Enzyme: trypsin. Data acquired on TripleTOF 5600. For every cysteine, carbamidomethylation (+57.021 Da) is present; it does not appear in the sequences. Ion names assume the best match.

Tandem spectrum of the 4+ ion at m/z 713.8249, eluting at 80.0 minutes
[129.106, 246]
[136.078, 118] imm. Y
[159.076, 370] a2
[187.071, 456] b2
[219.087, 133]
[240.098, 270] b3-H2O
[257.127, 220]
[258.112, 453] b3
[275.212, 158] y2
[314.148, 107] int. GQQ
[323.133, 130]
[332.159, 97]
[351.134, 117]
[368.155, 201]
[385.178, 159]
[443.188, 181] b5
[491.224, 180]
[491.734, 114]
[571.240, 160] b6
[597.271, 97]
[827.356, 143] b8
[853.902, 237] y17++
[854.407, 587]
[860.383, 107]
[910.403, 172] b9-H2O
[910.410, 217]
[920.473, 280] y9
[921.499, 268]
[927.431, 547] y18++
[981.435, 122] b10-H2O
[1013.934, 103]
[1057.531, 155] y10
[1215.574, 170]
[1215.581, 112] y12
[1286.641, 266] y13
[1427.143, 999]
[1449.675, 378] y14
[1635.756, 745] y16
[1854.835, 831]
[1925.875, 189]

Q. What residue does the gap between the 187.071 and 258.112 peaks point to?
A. The step is 71.041; alanine (A) has residue mass 71.037 and matches it.

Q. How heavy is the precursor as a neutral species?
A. Using (m/z − 1.00728) × 4, the mass is 2851.270 Da.

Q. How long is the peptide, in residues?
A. Its length is 28 residues.

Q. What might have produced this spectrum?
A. {"DAAGQQQQTAM[+15.9949]AGEYAGTHGTEATGEKK": "almost certain"}

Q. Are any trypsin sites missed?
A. It contains 1, located after K27.